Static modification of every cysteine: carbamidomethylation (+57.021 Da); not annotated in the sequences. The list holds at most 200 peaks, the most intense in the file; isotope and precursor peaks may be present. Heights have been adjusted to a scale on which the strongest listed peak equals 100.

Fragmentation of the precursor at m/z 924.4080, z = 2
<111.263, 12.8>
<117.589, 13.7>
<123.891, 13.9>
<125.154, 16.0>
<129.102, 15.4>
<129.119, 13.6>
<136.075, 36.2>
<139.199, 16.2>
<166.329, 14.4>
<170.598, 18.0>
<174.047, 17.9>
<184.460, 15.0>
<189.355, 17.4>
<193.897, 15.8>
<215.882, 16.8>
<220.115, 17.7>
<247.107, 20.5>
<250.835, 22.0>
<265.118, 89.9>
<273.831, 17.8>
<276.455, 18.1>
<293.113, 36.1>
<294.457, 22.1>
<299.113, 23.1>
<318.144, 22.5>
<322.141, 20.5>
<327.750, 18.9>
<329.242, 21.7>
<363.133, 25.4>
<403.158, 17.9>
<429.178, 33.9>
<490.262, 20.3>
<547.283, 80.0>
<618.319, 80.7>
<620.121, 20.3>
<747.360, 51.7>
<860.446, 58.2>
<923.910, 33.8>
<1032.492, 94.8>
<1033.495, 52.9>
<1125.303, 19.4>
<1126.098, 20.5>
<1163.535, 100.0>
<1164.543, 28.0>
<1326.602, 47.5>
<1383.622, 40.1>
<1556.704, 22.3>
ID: EYATGYMGDLEAGGGTQK (confidence 99%)
Modifications: none; Monoisotopic mass: 1846.8043 Da; Matched intensity: 59%; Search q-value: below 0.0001; Precursor neutral mass: 1846.801 Da; Order not fixed by the main ion series: E1-Y2, A3-T4, G8-D9, G14-K18
Peak assignments:
129.10 y1-H2O
136.08 Imm-Y
265.12 a2
293.11 b2
322.14 int TGY
490.26 y5
547.28 y6
618.32 y7
747.36 y8
860.45 y9
1032.49 y11
1033.50 y11 isotope
1163.54 y12
1164.54 y12 isotope
1326.60 y13
1383.62 y14

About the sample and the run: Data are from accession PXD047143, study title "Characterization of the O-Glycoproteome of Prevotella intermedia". This one is from Prevotella intermedia ATCC 25611 = DSM 20706. Recorded for this sample: strain: ATCC 25611. Protein cleavage by trypsin. The instrument was Orbitrap Fusion Lumos.